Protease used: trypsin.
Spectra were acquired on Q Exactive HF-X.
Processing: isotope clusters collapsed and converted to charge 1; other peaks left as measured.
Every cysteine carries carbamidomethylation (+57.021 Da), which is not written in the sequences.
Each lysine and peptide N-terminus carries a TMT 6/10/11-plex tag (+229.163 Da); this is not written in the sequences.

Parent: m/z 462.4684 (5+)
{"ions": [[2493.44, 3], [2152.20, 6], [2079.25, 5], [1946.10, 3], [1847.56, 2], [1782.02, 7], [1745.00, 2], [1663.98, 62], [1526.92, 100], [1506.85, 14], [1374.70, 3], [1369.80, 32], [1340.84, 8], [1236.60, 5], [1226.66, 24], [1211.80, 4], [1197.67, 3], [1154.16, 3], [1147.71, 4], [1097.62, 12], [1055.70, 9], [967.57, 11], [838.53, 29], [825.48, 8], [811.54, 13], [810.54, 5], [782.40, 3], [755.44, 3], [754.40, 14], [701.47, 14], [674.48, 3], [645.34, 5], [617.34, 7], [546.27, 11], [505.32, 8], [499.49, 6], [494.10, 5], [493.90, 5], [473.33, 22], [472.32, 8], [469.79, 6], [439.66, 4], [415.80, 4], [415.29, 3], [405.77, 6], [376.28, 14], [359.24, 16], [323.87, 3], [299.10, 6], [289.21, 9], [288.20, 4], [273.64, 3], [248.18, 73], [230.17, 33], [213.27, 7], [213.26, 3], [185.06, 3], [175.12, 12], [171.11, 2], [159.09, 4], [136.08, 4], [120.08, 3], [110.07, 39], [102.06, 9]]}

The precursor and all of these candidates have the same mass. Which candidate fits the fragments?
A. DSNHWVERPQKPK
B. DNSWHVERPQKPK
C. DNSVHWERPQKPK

Option C, DNSVHWERPQKPK. The matched b and y ions number 7 for A, 7 for B and 11 for C.

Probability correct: 99%
Peaks accounted for:
  102.06 immonium E
  110.07 immonium H
  159.09 immonium W
  230.17 cleaved tag
  376.28 y1
  415.80 y3²⁺
  473.33 y2
  546.27 b3
  617.34 a4
  645.34 b4
  754.40 a5
  782.40 b5
  1055.70 y5
  1211.80 y6
  1236.60 b8-NH3
  1340.84 y7
  1526.92 y8
  1663.98 y9
  1946.10 y12-H2O